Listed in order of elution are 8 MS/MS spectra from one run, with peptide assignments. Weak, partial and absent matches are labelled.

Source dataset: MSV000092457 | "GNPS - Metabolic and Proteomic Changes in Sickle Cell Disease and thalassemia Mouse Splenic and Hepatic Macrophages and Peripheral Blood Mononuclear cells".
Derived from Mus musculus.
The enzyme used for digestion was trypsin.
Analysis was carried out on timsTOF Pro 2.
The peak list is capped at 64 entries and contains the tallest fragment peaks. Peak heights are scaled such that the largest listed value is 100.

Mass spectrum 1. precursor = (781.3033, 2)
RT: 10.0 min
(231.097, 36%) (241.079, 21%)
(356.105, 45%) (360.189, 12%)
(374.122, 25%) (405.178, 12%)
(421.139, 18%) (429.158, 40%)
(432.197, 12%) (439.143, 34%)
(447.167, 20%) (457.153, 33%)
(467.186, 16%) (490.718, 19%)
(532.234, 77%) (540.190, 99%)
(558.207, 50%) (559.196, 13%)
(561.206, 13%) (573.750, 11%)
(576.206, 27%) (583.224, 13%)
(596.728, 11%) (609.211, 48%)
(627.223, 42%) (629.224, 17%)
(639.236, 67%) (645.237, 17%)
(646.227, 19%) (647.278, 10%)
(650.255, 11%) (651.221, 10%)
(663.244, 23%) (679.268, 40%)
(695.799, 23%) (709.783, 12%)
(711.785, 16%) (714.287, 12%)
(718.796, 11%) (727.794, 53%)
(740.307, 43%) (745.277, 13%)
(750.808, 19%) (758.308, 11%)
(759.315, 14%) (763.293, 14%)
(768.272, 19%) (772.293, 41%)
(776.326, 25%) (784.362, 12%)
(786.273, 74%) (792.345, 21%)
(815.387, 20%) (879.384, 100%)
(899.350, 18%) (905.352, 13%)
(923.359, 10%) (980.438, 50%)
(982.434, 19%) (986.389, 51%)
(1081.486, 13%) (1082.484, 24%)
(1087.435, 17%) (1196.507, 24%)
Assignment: EEDTTSLM[Dioxidation]GDSGC[Carbamidomethyl]K
Est. probability: 35%
Peak labels:
(231.097, 36%)[a2] (241.079, 21%)[b2-H2O]
(356.105, 45%)[b3-H2O] (360.189, 12%)[unknown]
(374.122, 25%)[b3] (405.178, 12%)[unknown]
(421.139, 18%)[unknown] (429.158, 40%)[unknown]
(432.197, 12%)[unknown] (439.143, 34%)[unknown]
(447.167, 20%)[int. EDTT] (457.153, 33%)[b4-H2O]
(467.186, 16%)[unknown] (490.718, 19%)[unknown]
(532.234, 77%)[unknown] (540.190, 99%)[unknown]
(558.207, 50%)[b5-H2O] (559.196, 13%)[unknown]
(561.206, 13%)[unknown] (573.750, 11%)[unknown]
(576.206, 27%)[b5] (583.224, 13%)[unknown]
(596.728, 11%)[unknown] (609.211, 48%)[unknown]
(627.223, 42%)[unknown] (629.224, 17%)[unknown]
(639.236, 67%)[unknown] (645.237, 17%)[b6-H2O]
(646.227, 19%)[unknown] (647.278, 10%)[unknown]
(650.255, 11%)[unknown] (651.221, 10%)[unknown]
(663.244, 23%)[b6] (679.268, 40%)[unknown]
(695.799, 23%)[unknown] (709.783, 12%)[unknown]
(711.785, 16%)[unknown] (714.287, 12%)[unknown]
(718.796, 11%)[unknown] (727.794, 53%)[unknown]
(740.307, 43%)[unknown] (745.277, 13%)[unknown]
(750.808, 19%)[unknown] (758.308, 11%)[b7-H2O]
(759.315, 14%)[unknown] (763.293, 14%)[unknown]
(768.272, 19%)[unknown] (772.293, 41%)[p-H2O++]
(776.326, 25%)[b7] (784.362, 12%)[unknown]
(786.273, 74%)[y7] (792.345, 21%)[unknown]
(815.387, 20%)[unknown] (879.384, 100%)[unknown]
(899.350, 18%)[y8] (905.352, 13%)[unknown]
(923.359, 10%)[unknown] (980.438, 50%)[unknown]
(982.434, 19%)[unknown] (986.389, 51%)[y9]
(1081.486, 13%)[unknown] (1082.484, 24%)[unknown]
(1087.435, 17%)[y10] (1196.507, 24%)[unknown]

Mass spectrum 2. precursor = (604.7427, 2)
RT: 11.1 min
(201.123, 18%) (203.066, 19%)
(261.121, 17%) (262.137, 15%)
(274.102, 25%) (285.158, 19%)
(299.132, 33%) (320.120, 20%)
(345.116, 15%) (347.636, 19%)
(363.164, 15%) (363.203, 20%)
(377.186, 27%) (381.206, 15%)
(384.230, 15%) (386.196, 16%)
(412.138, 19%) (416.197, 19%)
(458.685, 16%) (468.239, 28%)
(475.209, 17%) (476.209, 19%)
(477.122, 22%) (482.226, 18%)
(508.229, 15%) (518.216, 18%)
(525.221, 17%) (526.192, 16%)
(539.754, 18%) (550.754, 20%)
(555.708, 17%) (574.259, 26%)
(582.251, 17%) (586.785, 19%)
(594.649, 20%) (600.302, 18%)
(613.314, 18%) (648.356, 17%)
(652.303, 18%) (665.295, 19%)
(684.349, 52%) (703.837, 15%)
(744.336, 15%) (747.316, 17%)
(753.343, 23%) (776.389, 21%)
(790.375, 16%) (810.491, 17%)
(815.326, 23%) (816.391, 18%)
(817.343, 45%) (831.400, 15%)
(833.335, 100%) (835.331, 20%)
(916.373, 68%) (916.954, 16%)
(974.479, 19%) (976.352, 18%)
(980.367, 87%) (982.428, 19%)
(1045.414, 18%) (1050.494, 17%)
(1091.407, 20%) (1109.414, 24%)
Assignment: VEM[Dioxidation]SDM[Oxidation]SFSK
Est. probability: 90%
Peak labels:
(201.123, 18%)[a2] (203.066, 19%)[unknown]
(261.121, 17%)[unknown] (262.137, 15%)[unknown]
(274.102, 25%)[unknown] (285.158, 19%)[unknown]
(299.132, 33%)[unknown] (320.120, 20%)[unknown]
(345.116, 15%)[unknown] (347.636, 19%)[unknown]
(363.164, 15%)[unknown] (363.203, 20%)[y3-H2O]
(377.186, 27%)[unknown] (381.206, 15%)[y3]
(384.230, 15%)[unknown] (386.196, 16%)[unknown]
(412.138, 19%)[unknown] (416.197, 19%)[unknown]
(458.685, 16%)[unknown] (468.239, 28%)[y4]
(475.209, 17%)[unknown] (476.209, 19%)[unknown]
(477.122, 22%)[unknown] (482.226, 18%)[unknown]
(508.229, 15%)[unknown] (518.216, 18%)[unknown]
(525.221, 17%)[unknown] (526.192, 16%)[unknown]
(539.754, 18%)[unknown] (550.754, 20%)[unknown]
(555.708, 17%)[unknown] (574.259, 26%)[unknown]
(582.251, 17%)[unknown] (586.785, 19%)[unknown]
(594.649, 20%)[unknown] (600.302, 18%)[unknown]
(613.314, 18%)[unknown] (648.356, 17%)[unknown]
(652.303, 18%)[unknown] (665.295, 19%)[unknown]
(684.349, 52%)[unknown] (703.837, 15%)[unknown]
(744.336, 15%)[unknown] (747.316, 17%)[unknown]
(753.343, 23%)[y7-CH4SO] (776.389, 21%)[unknown]
(790.375, 16%)[unknown] (810.491, 17%)[unknown]
(815.326, 23%)[unknown] (816.391, 18%)[unknown]
(817.343, 45%)[y7] (831.400, 15%)[unknown]
(833.335, 100%)[unknown] (835.331, 20%)[unknown]
(916.373, 68%)[y8-CH4SO] (916.954, 16%)[unknown]
(974.479, 19%)[unknown] (976.352, 18%)[unknown]
(980.367, 87%)[y8] (982.428, 19%)[unknown]
(1045.414, 18%)[y9-CH4SO] (1050.494, 17%)[unknown]
(1091.407, 20%)[y9-H2O] (1109.414, 24%)[y9]

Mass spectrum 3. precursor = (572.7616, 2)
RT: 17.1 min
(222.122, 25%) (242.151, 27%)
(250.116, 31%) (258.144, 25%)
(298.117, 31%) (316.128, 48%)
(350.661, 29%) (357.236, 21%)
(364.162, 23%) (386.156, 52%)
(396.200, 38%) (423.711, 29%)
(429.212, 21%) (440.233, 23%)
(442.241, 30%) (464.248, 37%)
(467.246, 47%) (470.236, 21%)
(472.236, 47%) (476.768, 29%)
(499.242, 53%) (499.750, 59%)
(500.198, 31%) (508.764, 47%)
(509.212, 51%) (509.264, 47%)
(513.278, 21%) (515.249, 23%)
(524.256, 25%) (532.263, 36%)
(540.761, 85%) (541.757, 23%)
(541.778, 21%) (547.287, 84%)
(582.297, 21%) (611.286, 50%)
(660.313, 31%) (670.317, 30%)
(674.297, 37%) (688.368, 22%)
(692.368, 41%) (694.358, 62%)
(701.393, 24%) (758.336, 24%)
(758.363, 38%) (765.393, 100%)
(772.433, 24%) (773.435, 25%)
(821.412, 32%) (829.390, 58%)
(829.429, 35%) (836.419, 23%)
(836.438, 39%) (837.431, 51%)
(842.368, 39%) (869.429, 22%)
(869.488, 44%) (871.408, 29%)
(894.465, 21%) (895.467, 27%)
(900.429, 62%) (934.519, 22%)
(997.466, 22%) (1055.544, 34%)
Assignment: M[Oxidation]PAAFMGM[Dioxidation]LK
Est. probability: 55%
Other candidates: M[Oxidation]PAAFM[Dioxidation]GMLK, 35%
The doubt is over which residue is modified.
Peak labels, taking the likeliest candidate:
(222.122, 25%)[unknown] (242.151, 27%)[unknown]
(250.116, 31%)[unknown] (258.144, 25%)[unknown]
(298.117, 31%)[b3-H2O] (316.128, 48%)[b3]
(350.661, 29%)[unknown] (357.236, 21%)[unknown]
(364.162, 23%)[unknown] (386.156, 52%)[unknown]
(396.200, 38%)[unknown] (423.711, 29%)[unknown]
(429.212, 21%)[unknown] (440.233, 23%)[unknown]
(442.241, 30%)[unknown] (464.248, 37%)[unknown]
(467.246, 47%)[unknown] (470.236, 21%)[b5-CH4SO]
(472.236, 47%)[unknown] (476.768, 29%)[unknown]
(499.242, 53%)[y9++] (499.750, 59%)[unknown]
(500.198, 31%)[unknown] (508.764, 47%)[unknown]
(509.212, 51%)[unknown] (509.264, 47%)[unknown]
(513.278, 21%)[unknown] (515.249, 23%)[unknown]
(524.256, 25%)[unknown] (532.263, 36%)[unknown]
(540.761, 85%)[p-CH4SO++] (541.757, 23%)[unknown]
(541.778, 21%)[unknown] (547.287, 84%)[unknown]
(582.297, 21%)[unknown] (611.286, 50%)[y5]
(660.313, 31%)[unknown] (670.317, 30%)[unknown]
(674.297, 37%)[unknown] (688.368, 22%)[unknown]
(692.368, 41%)[unknown] (694.358, 62%)[unknown]
(701.393, 24%)[unknown] (758.336, 24%)[unknown]
(758.363, 38%)[y6] (765.393, 100%)[unknown]
(772.433, 24%)[unknown] (773.435, 25%)[unknown]
(821.412, 32%)[unknown] (829.390, 58%)[y7]
(829.429, 35%)[unknown] (836.419, 23%)[unknown]
(836.438, 39%)[unknown] (837.431, 51%)[unknown]
(842.368, 39%)[unknown] (869.429, 22%)[unknown]
(869.488, 44%)[unknown] (871.408, 29%)[unknown]
(894.465, 21%)[unknown] (895.467, 27%)[unknown]
(900.429, 62%)[y8] (934.519, 22%)[unknown]
(997.466, 22%)[y9] (1055.544, 34%)[unknown]

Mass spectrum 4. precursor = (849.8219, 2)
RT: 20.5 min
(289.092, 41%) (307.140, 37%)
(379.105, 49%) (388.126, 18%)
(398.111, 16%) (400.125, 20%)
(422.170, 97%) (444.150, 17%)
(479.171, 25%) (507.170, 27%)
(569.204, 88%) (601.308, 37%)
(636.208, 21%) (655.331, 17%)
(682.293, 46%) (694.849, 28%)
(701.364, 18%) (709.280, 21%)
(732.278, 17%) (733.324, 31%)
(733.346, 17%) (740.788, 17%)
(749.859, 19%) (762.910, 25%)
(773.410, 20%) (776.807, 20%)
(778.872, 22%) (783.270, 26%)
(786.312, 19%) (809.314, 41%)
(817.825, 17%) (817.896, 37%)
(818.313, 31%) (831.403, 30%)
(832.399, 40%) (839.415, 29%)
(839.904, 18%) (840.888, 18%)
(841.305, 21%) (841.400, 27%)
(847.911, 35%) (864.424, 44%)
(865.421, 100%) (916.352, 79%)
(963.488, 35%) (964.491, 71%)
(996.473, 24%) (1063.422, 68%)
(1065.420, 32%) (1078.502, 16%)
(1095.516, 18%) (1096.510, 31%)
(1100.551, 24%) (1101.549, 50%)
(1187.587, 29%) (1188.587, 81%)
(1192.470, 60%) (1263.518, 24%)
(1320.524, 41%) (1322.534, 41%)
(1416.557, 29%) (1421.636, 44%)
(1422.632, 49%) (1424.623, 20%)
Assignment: M[Oxidation]AC[Carbamidomethyl]GAEFSM[Dioxidation]LMDC[Carbamidomethyl]K
Est. probability: 65%
Other candidates: M[Oxidation]AC[Carbamidomethyl]GAEFSMLM[Dioxidation]DC[Carbamidomethyl]K, 25%
The doubt is over which residue is modified.
Peak labels, taking the likeliest candidate:
(289.092, 41%)[unknown] (307.140, 37%)[y2]
(379.105, 49%)[b3] (388.126, 18%)[unknown]
(398.111, 16%)[unknown] (400.125, 20%)[unknown]
(422.170, 97%)[y3] (444.150, 17%)[unknown]
(479.171, 25%)[a5] (507.170, 27%)[b5]
(569.204, 88%)[unknown] (601.308, 37%)[unknown]
(636.208, 21%)[b6] (655.331, 17%)[unknown]
(682.293, 46%)[unknown] (694.849, 28%)[unknown]
(701.364, 18%)[unknown] (709.280, 21%)[unknown]
(732.278, 17%)[y12-NH3++] (733.324, 31%)[unknown]
(733.346, 17%)[unknown] (740.788, 17%)[y12++]
(749.859, 19%)[unknown] (762.910, 25%)[unknown]
(773.410, 20%)[unknown] (776.807, 20%)[unknown]
(778.872, 22%)[unknown] (783.270, 26%)[b7]
(786.312, 19%)[unknown] (809.314, 41%)[unknown]
(817.825, 17%)[unknown] (817.896, 37%)[unknown]
(818.313, 31%)[unknown] (831.403, 30%)[unknown]
(832.399, 40%)[unknown] (839.415, 29%)[unknown]
(839.904, 18%)[unknown] (840.888, 18%)[unknown]
(841.305, 21%)[p-NH3++] (841.400, 27%)[unknown]
(847.911, 35%)[unknown] (864.424, 44%)[unknown]
(865.421, 100%)[unknown] (916.352, 79%)[y7]
(963.488, 35%)[unknown] (964.491, 71%)[unknown]
(996.473, 24%)[unknown] (1063.422, 68%)[y8]
(1065.420, 32%)[unknown] (1078.502, 16%)[unknown]
(1095.516, 18%)[unknown] (1096.510, 31%)[unknown]
(1100.551, 24%)[unknown] (1101.549, 50%)[unknown]
(1187.587, 29%)[unknown] (1188.587, 81%)[unknown]
(1192.470, 60%)[y9] (1263.518, 24%)[y10]
(1320.524, 41%)[y11] (1322.534, 41%)[unknown]
(1416.557, 29%)[unknown] (1421.636, 44%)[unknown]
(1422.632, 49%)[unknown] (1424.623, 20%)[unknown]

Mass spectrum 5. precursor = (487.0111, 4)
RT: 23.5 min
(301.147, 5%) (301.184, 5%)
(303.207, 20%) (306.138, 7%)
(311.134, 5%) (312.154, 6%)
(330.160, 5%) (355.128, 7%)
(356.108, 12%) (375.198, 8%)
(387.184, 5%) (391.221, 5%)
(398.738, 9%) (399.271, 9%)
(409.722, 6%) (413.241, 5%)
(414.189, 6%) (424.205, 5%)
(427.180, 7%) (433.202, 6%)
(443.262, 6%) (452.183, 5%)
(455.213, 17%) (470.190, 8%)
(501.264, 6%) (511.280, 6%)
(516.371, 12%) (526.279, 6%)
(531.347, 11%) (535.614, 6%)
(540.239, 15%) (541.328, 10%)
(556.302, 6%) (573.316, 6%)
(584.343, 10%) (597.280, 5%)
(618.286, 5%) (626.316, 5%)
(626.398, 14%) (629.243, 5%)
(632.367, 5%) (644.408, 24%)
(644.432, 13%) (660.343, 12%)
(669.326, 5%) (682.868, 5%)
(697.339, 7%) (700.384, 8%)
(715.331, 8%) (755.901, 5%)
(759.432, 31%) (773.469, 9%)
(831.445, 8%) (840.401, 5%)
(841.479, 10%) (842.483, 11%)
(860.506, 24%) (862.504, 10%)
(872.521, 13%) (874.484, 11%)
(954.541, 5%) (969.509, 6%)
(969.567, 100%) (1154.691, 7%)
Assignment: AAYLQEN[Deamidated]GKPLDEVLRK
Est. probability: 70%
Other candidates: AAYLQ[Deamidated]ENGKPLDEVLRK, 5%
The doubt is over which residue is modified.
Peak labels, taking the likeliest candidate:
(301.147, 5%)[unknown] (301.184, 5%)[unknown]
(303.207, 20%)[unknown] (306.138, 7%)[unknown]
(311.134, 5%)[unknown] (312.154, 6%)[unknown]
(330.160, 5%)[unknown] (355.128, 7%)[unknown]
(356.108, 12%)[unknown] (375.198, 8%)[unknown]
(387.184, 5%)[unknown] (391.221, 5%)[unknown]
(398.738, 9%)[unknown] (399.271, 9%)[y3-NH3]
(409.722, 6%)[unknown] (413.241, 5%)[unknown]
(414.189, 6%)[unknown] (424.205, 5%)[unknown]
(427.180, 7%)[unknown] (433.202, 6%)[unknown]
(443.262, 6%)[unknown] (452.183, 5%)[unknown]
(455.213, 17%)[int. PLDE] (470.190, 8%)[unknown]
(501.264, 6%)[unknown] (511.280, 6%)[unknown]
(516.371, 12%)[unknown] (526.279, 6%)[unknown]
(531.347, 11%)[unknown] (535.614, 6%)[unknown]
(540.239, 15%)[unknown] (541.328, 10%)[unknown]
(556.302, 6%)[unknown] (573.316, 6%)[unknown]
(584.343, 10%)[unknown] (597.280, 5%)[unknown]
(618.286, 5%)[unknown] (626.316, 5%)[unknown]
(626.398, 14%)[y5-H2O] (629.243, 5%)[unknown]
(632.367, 5%)[unknown] (644.408, 24%)[y5]
(644.432, 13%)[unknown] (660.343, 12%)[unknown]
(669.326, 5%)[unknown] (682.868, 5%)[unknown]
(697.339, 7%)[unknown] (700.384, 8%)[unknown]
(715.331, 8%)[unknown] (755.901, 5%)[unknown]
(759.432, 31%)[y6] (773.469, 9%)[unknown]
(831.445, 8%)[unknown] (840.401, 5%)[unknown]
(841.479, 10%)[unknown] (842.483, 11%)[unknown]
(860.506, 24%)[unknown] (862.504, 10%)[unknown]
(872.521, 13%)[y7] (874.484, 11%)[unknown]
(954.541, 5%)[unknown] (969.509, 6%)[unknown]
(969.567, 100%)[y8] (1154.691, 7%)[y10]

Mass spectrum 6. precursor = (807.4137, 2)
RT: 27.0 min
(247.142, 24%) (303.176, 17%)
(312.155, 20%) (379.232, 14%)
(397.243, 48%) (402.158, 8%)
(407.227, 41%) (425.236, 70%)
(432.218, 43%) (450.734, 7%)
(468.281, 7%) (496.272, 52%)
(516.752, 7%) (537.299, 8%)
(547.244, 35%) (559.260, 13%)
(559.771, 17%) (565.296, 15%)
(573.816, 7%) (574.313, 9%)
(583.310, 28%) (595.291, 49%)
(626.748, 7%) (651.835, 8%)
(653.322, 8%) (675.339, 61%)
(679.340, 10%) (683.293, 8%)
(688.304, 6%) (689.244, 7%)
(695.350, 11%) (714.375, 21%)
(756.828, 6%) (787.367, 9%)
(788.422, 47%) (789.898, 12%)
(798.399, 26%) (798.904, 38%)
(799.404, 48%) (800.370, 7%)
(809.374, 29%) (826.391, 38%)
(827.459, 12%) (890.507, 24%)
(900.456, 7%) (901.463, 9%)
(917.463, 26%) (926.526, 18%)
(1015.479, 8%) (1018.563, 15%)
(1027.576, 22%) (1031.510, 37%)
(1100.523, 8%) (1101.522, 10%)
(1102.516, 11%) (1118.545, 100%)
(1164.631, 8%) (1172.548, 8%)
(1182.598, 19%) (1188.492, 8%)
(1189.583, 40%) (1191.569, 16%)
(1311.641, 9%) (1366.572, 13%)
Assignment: [Glu->pyro-Glu]-ELSLASNELKDEGAR
Est. probability: 75%
Peak labels:
(247.142, 24%)[unknown] (303.176, 17%)[y3]
(312.155, 20%)[b3] (379.232, 14%)[unknown]
(397.243, 48%)[a4] (402.158, 8%)[int. ASNE]
(407.227, 41%)[b4-H2O] (425.236, 70%)[b4]
(432.218, 43%)[y4] (450.734, 7%)[unknown]
(468.281, 7%)[a5] (496.272, 52%)[b5]
(516.752, 7%)[unknown] (537.299, 8%)[unknown]
(547.244, 35%)[y5] (559.260, 13%)[unknown]
(559.771, 17%)[y10++] (565.296, 15%)[b6-H2O]
(573.816, 7%)[unknown] (574.313, 9%)[unknown]
(583.310, 28%)[b6] (595.291, 49%)[y11++]
(626.748, 7%)[unknown] (651.835, 8%)[y12++]
(653.322, 8%)[unknown] (675.339, 61%)[y6]
(679.340, 10%)[b7-H2O] (683.293, 8%)[unknown]
(688.304, 6%)[unknown] (689.244, 7%)[unknown]
(695.350, 11%)[y13++] (714.375, 21%)[unknown]
(756.828, 6%)[unknown] (787.367, 9%)[unknown]
(788.422, 47%)[y7] (789.898, 12%)[unknown]
(798.399, 26%)[p-H2O++] (798.904, 38%)[p-NH3++]
(799.404, 48%)[p-NH3++ isotope] (800.370, 7%)[unknown]
(809.374, 29%)[b8-NH3] (826.391, 38%)[b8]
(827.459, 12%)[unknown] (890.507, 24%)[unknown]
(900.456, 7%)[unknown] (901.463, 9%)[unknown]
(917.463, 26%)[y8] (926.526, 18%)[unknown]
(1015.479, 8%)[unknown] (1018.563, 15%)[unknown]
(1027.576, 22%)[unknown] (1031.510, 37%)[y9]
(1100.523, 8%)[y10-H2O] (1101.522, 10%)[y10-NH3]
(1102.516, 11%)[y10-NH3 isotope] (1118.545, 100%)[y10]
(1164.631, 8%)[unknown] (1172.548, 8%)[y11-NH3]
(1182.598, 19%)[b11] (1188.492, 8%)[unknown]
(1189.583, 40%)[y11] (1191.569, 16%)[unknown]
(1311.641, 9%)[b12] (1366.572, 13%)[unknown]

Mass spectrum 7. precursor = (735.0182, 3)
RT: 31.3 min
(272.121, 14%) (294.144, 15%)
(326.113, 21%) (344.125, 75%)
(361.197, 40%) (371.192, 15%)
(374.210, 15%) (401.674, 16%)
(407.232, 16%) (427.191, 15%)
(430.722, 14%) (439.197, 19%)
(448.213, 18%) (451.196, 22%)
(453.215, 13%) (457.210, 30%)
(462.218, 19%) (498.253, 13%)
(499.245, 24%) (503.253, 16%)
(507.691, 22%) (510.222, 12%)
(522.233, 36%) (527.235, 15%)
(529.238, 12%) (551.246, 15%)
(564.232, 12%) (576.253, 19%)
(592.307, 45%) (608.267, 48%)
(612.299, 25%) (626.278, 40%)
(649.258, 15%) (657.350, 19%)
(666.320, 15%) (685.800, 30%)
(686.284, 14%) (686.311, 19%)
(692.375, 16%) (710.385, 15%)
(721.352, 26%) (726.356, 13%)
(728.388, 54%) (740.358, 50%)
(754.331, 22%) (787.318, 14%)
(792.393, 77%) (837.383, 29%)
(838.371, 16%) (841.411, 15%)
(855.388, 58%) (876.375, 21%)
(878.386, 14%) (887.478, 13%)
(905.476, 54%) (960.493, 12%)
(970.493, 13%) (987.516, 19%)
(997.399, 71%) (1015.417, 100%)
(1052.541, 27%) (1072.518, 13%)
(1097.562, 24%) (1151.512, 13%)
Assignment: TMKPGSM[Dioxidation]SVEAFLAEANLM[Oxidation]K
Est. probability: 35%
Peak labels:
(272.121, 14%)[unknown] (294.144, 15%)[y2]
(326.113, 21%)[unknown] (344.125, 75%)[unknown]
(361.197, 40%)[b3] (371.192, 15%)[unknown]
(374.210, 15%)[unknown] (401.674, 16%)[unknown]
(407.232, 16%)[y3] (427.191, 15%)[unknown]
(430.722, 14%)[unknown] (439.197, 19%)[unknown]
(448.213, 18%)[unknown] (451.196, 22%)[unknown]
(453.215, 13%)[unknown] (457.210, 30%)[unknown]
(462.218, 19%)[unknown] (498.253, 13%)[unknown]
(499.245, 24%)[unknown] (503.253, 16%)[unknown]
(507.691, 22%)[unknown] (510.222, 12%)[unknown]
(522.233, 36%)[unknown] (527.235, 15%)[unknown]
(529.238, 12%)[unknown] (551.246, 15%)[unknown]
(564.232, 12%)[unknown] (576.253, 19%)[b11++]
(592.307, 45%)[y5] (608.267, 48%)[unknown]
(612.299, 25%)[unknown] (626.278, 40%)[unknown]
(649.258, 15%)[unknown] (657.350, 19%)[unknown]
(666.320, 15%)[unknown] (685.800, 30%)[unknown]
(686.284, 14%)[unknown] (686.311, 19%)[unknown]
(692.375, 16%)[unknown] (710.385, 15%)[unknown]
(721.352, 26%)[y6] (726.356, 13%)[unknown]
(728.388, 54%)[y7-CH4SO] (740.358, 50%)[unknown]
(754.331, 22%)[unknown] (787.318, 14%)[unknown]
(792.393, 77%)[y7] (837.383, 29%)[unknown]
(838.371, 16%)[unknown] (841.411, 15%)[unknown]
(855.388, 58%)[unknown] (876.375, 21%)[unknown]
(878.386, 14%)[unknown] (887.478, 13%)[y8-H2O]
(905.476, 54%)[y8] (960.493, 12%)[unknown]
(970.493, 13%)[unknown] (987.516, 19%)[unknown]
(997.399, 71%)[unknown] (1015.417, 100%)[unknown]
(1052.541, 27%)[y9] (1072.518, 13%)[unknown]
(1097.562, 24%)[unknown] (1151.512, 13%)[b11]

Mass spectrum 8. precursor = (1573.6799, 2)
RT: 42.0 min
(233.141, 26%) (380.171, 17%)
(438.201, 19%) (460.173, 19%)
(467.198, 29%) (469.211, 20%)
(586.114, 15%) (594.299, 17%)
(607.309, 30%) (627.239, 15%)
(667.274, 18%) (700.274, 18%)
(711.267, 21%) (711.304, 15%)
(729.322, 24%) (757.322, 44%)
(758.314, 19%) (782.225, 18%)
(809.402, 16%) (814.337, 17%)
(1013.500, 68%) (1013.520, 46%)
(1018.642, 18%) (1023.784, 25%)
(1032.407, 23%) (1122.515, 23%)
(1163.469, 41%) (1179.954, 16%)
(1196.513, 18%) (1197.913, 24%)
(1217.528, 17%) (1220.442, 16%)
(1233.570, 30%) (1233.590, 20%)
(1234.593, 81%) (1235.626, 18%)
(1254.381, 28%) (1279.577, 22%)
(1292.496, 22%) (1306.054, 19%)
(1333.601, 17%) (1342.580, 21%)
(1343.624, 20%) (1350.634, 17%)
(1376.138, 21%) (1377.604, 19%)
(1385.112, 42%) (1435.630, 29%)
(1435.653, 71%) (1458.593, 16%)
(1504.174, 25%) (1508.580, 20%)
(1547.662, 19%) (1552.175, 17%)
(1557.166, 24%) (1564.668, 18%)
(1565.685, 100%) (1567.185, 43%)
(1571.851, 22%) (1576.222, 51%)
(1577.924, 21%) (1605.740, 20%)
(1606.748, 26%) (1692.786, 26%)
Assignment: GATFEMC[Carbamidomethyl]ILRFNTM[Oxidation]FDTETGTWEC[Carbamidomethyl]GR
Est. probability: 25%
Other candidates: FYN[Deamidated]GLLFYGEGATDSSMVEGDC[Carbamidomethyl]QIQMGR, 25%
Peak labels, taking the likeliest candidate:
(233.141, 26%)[unknown] (380.171, 17%)[unknown]
(438.201, 19%)[unknown] (460.173, 19%)[unknown]
(467.198, 29%)[unknown] (469.211, 20%)[unknown]
(586.114, 15%)[unknown] (594.299, 17%)[unknown]
(607.309, 30%)[unknown] (627.239, 15%)[unknown]
(667.274, 18%)[unknown] (700.274, 18%)[unknown]
(711.267, 21%)[unknown] (711.304, 15%)[unknown]
(729.322, 24%)[unknown] (757.322, 44%)[unknown]
(758.314, 19%)[unknown] (782.225, 18%)[unknown]
(809.402, 16%)[unknown] (814.337, 17%)[unknown]
(1013.500, 68%)[unknown] (1013.520, 46%)[unknown]
(1018.642, 18%)[unknown] (1023.784, 25%)[unknown]
(1032.407, 23%)[unknown] (1122.515, 23%)[unknown]
(1163.469, 41%)[unknown] (1179.954, 16%)[unknown]
(1196.513, 18%)[y10] (1197.913, 24%)[unknown]
(1217.528, 17%)[unknown] (1220.442, 16%)[unknown]
(1233.570, 30%)[unknown] (1233.590, 20%)[unknown]
(1234.593, 81%)[unknown] (1235.626, 18%)[unknown]
(1254.381, 28%)[unknown] (1279.577, 22%)[unknown]
(1292.496, 22%)[unknown] (1306.054, 19%)[unknown]
(1333.601, 17%)[unknown] (1342.580, 21%)[unknown]
(1343.624, 20%)[unknown] (1350.634, 17%)[unknown]
(1376.138, 21%)[unknown] (1377.604, 19%)[unknown]
(1385.112, 42%)[unknown] (1435.630, 29%)[unknown]
(1435.653, 71%)[unknown] (1458.593, 16%)[y12]
(1504.174, 25%)[unknown] (1508.580, 20%)[unknown]
(1547.662, 19%)[unknown] (1552.175, 17%)[unknown]
(1557.166, 24%)[unknown] (1564.668, 18%)[p-H2O++]
(1565.685, 100%)[unknown] (1567.185, 43%)[unknown]
(1571.851, 22%)[unknown] (1576.222, 51%)[unknown]
(1577.924, 21%)[unknown] (1605.740, 20%)[unknown]
(1606.748, 26%)[unknown] (1692.786, 26%)[unknown]